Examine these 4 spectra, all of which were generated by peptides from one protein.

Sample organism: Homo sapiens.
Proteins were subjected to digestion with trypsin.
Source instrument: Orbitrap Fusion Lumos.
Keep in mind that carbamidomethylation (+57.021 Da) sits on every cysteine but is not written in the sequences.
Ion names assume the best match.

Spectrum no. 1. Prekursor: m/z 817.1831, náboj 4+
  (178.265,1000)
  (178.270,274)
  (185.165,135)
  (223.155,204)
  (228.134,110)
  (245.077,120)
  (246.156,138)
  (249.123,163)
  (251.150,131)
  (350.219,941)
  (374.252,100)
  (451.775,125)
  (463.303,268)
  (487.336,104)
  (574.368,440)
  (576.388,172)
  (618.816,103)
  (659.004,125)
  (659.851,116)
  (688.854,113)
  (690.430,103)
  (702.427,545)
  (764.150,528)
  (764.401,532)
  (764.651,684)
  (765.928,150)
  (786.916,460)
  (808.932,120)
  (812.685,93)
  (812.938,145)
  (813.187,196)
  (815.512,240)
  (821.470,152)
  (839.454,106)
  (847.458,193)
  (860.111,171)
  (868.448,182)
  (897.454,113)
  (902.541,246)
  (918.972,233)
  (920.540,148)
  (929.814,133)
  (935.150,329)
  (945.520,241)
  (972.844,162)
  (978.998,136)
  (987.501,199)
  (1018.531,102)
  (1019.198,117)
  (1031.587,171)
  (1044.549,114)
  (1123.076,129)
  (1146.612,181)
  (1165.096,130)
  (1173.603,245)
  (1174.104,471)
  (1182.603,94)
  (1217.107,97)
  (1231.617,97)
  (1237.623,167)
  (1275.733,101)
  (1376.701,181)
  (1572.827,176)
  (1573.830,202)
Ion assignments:
246.16 y2 +AR
374.25 y3 +K
487.34 y4 +L
574.37 y5 +S
702.43 y6 +Q
815.51 y7 +L
902.54 y8 +S
451.78 y8^2
1031.59 y9 +E
1146.61 y10 +D
1376.70 y12 +TE
688.85 y12^2
1572.83 y14 +PV
786.92 y14^2
868.45 y15^2 +Y
918.97 y16^2 +T
987.50 y17^2 +H
1123.08 y20^2 +GTI
1173.60 y21^2 +T
897.45 y24^3 +NMV
935.15 y25^3 +L
972.84 y26^3 +I
1018.53 y27^3 +H
764.15 y27^4
350.22 b3 +LVH
463.30 b4 +I
576.39 b5 +L
690.43 b6 +N
821.47 b7 +M
920.54 b8 +V
765.93 b14^2
847.46 b15^2 +Y
945.52 b17^2 +PV
1182.60 b21^2
1165.10 y21-NH3^2
1217.11 b22-H2O^2
185.17 a2
812.69 precursor-H2O^4
812.94 precursor-NH3^4
223.16 int(HI-CO)
228.13 int(LN)
245.08 int(ED)
251.15 int(HI)
764.40 y27^4 isotope
764.65 y27^4 2nd isotope
813.19 precursor-NH3^4 isotope
1174.10 y21^2 isotope
1573.83 y14 isotope
Peptide: LVHILNMVTGTIHTYPVTEDESLQSLKAR - 0.99

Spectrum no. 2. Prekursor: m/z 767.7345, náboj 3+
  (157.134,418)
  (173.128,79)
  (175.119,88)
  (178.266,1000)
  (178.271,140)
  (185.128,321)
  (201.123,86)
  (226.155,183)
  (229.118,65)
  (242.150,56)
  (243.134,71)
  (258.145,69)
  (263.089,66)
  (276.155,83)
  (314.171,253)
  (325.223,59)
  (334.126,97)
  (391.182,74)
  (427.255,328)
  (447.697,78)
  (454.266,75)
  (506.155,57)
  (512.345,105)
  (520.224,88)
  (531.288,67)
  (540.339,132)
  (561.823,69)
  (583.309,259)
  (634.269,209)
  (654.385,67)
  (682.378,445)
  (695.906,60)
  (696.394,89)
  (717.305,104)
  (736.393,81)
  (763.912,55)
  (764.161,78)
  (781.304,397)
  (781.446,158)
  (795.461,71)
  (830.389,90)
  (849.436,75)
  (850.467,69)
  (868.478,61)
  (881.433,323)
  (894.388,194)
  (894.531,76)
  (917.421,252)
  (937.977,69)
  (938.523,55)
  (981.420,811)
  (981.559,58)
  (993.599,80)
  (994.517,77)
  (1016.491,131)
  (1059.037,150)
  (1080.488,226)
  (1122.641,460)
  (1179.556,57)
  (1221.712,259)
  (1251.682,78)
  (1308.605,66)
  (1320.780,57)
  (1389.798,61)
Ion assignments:
276.16 y2 +EK
391.18 y3 +D
520.22 y4 +E
634.27 y5 +N
781.30 y6 +M[+15.9949]
894.39 y7 +L
447.70 y7^2
981.42 y8 +S
1080.49 y9 +V
1179.56 y10 +V
1308.61 y11 +E
881.43 y15^2
937.98 y16^2 +L
994.52 y17^2 +L
1059.04 y18^2 +E
185.13 b2 +AL
314.17 b3 +E
427.26 b4 +L
540.34 b5 +L
993.60 b9
1122.64 b10 +E
561.82 b10^2
1221.71 b11 +V
1320.78 b12 +V
258.15 y2-H2O
717.31 y6-CH4SO
830.39 y7-CH4SO
917.42 y8-CH4SO
1016.49 y9-CH4SO
849.44 y15-CH4SO^2
1389.80 b13-H2O
157.13 a2
512.35 a5
173.13 int(SL-CO)
201.12 int(SL)
226.16 int(PK)
229.12 int(VE)
243.13 int(LE)
325.22 int(PKV)
454.27 int(PKVE)
506.16 int(M[+15.9949]NED)
583.31 int(PKVEE)
682.38 int(PKVEEV)
Peptide: ALELLPKVEEVVSLM[+15.9949]NEDEK - 0.99

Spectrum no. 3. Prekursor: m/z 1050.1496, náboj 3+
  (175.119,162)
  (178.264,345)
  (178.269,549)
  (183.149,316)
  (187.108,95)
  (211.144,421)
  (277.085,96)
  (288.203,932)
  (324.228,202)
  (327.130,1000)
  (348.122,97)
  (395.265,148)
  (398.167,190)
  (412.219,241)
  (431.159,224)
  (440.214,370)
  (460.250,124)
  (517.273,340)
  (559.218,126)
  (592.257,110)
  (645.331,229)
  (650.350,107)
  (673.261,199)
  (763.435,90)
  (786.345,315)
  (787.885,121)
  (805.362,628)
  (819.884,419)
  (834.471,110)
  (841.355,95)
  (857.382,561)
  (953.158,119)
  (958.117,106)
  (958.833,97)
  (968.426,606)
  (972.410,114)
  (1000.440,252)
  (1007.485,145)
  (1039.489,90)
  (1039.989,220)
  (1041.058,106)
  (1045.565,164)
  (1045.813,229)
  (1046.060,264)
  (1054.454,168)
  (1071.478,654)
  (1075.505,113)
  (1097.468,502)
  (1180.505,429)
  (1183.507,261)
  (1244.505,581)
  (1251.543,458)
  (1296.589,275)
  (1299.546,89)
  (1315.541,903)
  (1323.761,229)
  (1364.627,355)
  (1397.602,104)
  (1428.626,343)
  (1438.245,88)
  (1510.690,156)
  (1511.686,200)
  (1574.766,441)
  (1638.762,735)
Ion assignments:
175.12 y1 +R
288.20 y2 +L
460.25 y4 +GD
517.27 y5 +G
645.33 y6 +Q
805.36 y7 +C
968.43 y8 +Y
1097.47 y9 +E
1244.51 y10 +M[+15.9949]
1315.54 y11 +A
1428.63 y12 +L
1638.76 y14 +PL
819.88 y14^2
1039.49 y18^2
1000.44 b9
1071.48 b10 +A
1397.60 b13 +PND
1510.69 b14 +L
1180.51 y10-CH4SO
1251.54 y11-CH4SO
1364.63 y12-CH4SO
1574.77 y14-CH4SO
787.89 y14-CH4SO^2
1007.49 y18-CH4SO^2
1054.45 b10-NH3
187.11 a2
183.15 int(LP-CO)
211.14 int(LP)
277.09 int(M[+15.9949]E)
324.23 int(LPL)
327.13 int(PND)
348.12 int(AM[+15.9949]E)
395.27 int(PLLA)
398.17 int(APND)
431.16 int(PEGM[+15.9949])
440.21 int(PNDL)
559.22 int(PEGM[+15.9949]Q)
650.35 int(PNDLPL)
673.26 int(PEGM[+15.9949]QN)
1039.99 y18^2 isotope
1511.69 b14 isotope
Peptide: DVPEGM[+15.9949]QNLAPNDLPLLAM[+15.9949]EYCQGGDLR - 0.98

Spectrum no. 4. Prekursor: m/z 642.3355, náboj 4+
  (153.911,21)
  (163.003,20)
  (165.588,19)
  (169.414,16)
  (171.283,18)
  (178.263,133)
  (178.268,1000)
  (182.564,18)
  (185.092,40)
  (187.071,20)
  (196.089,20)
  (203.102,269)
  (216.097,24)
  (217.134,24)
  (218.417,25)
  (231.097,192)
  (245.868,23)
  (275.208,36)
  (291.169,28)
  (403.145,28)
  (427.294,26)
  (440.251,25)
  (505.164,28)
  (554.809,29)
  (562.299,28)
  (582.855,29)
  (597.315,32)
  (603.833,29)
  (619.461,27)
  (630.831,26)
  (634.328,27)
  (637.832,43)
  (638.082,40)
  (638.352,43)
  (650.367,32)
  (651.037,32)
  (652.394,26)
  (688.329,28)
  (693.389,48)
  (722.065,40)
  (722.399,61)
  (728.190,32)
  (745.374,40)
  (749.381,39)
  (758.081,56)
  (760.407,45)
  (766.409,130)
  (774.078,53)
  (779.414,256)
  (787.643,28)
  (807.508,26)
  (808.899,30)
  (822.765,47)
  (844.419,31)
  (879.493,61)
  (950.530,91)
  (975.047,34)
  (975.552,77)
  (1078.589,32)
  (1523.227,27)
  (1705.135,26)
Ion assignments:
275.21 y2 +KK
638.35 y5 +SFE
766.41 y6 +Q
879.49 y7 +I
440.25 y7^2
950.53 y8 +A
1078.59 y9 +Q
975.05 y16^2
650.37 y16^3
722.07 y18^3 +SQ
760.41 y19^3 +D
779.41 y20^3 +G
231.10 b2 +TE
403.15 b4 +GD
688.33 b12^2
808.90 b14^2 +LQ
844.42 b15^2 +A
749.38 y6-NH3
203.10 a2
637.83 precursor-H2O^4
638.08 precursor-NH3^4
722.40 y18^3 isotope
975.55 y16^2 isotope
Peptide: TEGDSQEM[+15.9949]VRLLLQAIQSFEKK - 0.99

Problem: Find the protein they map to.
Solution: Inhibitor of nuclear factor kappa-B kinase subunit beta (IKBKB, O14920).

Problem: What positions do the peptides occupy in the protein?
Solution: DVPEGMQNLAPNDLPLLAMEYCQGGDLR (78-105), LVHILNMVTGTIHTYPVTEDESLQSLKAR (311-339), TEGDSQEMVRLLLQAIQSFEKK (583-604), ALELLPKVEEVVSLMNEDEK (622-641).

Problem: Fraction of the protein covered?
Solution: Together they cover 99 out of 756 residues (13%).